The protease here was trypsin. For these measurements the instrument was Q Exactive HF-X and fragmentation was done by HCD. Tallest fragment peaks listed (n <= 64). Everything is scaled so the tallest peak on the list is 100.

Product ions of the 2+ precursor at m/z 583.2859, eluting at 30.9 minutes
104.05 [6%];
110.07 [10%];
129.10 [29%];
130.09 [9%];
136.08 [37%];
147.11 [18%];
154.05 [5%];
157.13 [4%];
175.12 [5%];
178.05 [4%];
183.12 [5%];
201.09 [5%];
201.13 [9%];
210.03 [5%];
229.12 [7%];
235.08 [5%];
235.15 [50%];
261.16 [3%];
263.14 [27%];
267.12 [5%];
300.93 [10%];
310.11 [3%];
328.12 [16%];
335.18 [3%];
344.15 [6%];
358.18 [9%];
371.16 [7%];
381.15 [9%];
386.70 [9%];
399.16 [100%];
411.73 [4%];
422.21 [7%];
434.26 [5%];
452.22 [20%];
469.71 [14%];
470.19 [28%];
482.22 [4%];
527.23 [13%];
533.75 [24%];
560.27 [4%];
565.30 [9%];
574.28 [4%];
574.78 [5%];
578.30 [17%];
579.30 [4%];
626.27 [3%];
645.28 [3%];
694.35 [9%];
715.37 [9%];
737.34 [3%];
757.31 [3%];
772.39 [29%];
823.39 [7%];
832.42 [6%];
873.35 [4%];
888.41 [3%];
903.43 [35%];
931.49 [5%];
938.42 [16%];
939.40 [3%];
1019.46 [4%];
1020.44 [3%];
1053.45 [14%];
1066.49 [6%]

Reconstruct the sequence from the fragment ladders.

The precursor at m/z 583.2859, charge 2+, has a neutral mass of 1164.557 Da.

y fragments, read from the C-terminus, starting with one water and one proton (19.018):
y1 147.11: +128.09 = K
y3 335.18: +188.07 = a gap that could be G + M, or S + T
y4 422.21: +87.03 = S
y ion 578.30: +156.09 = a gap that could be R, or G + V
y ion 715.37: +137.07 = H
y ion 772.39: +57.02 = G
y ion 903.43: +131.04 = M
y ion 1066.49: +163.06 = Y
Going from the last y ion to the whole peptide (MH+): 99.07 = V

b-ion ladder, read starting at the N-terminus, from a single proton (1.007):
b2 263.14: +262.13 = a gap that could be V + Y
b ion 645.28: +382.14 = a gap (residues unknown)
b ion 888.41: +243.13 = a gap that could be D + K, or R + S
b ion 1019.46: +131.05 = M
From the final b ion to the full peptide (MH+, water subtracted): 128.09 = K

The complement of y 578.30 lies 57.01 from b 645.28: G
The complement of y 422.21 lies 99.08 from b 645.28: V
The complement of y 335.18 lies 57.02 from b 888.41: G

Record: peptide VYMGHGVSGMK, matched; mass 1164.542 Da, calculated.

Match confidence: near certain
Fragment assignments: 104.05 -> immonium M, 110.07 -> immonium H, 129.10 -> y1-H2O+, 130.09 -> y1-NH3+, 136.08 -> immonium Y, 147.11 -> y1+, 235.15 -> a2+, 263.14 -> b2+, 335.18 -> y3+, 358.18 -> y7++, 386.70 -> y8++, 422.21 -> y4+, 452.22 -> y9++, 533.75 -> y10++, 574.28 -> prec-H2O++, 574.78 -> prec-NH3++, 578.30 -> y6+, 645.28 -> b6+, 715.37 -> y7+, 772.39 -> y8+, 888.41 -> b9+, 903.43 -> y9+, 1019.46 -> b10+, 1066.49 -> y10+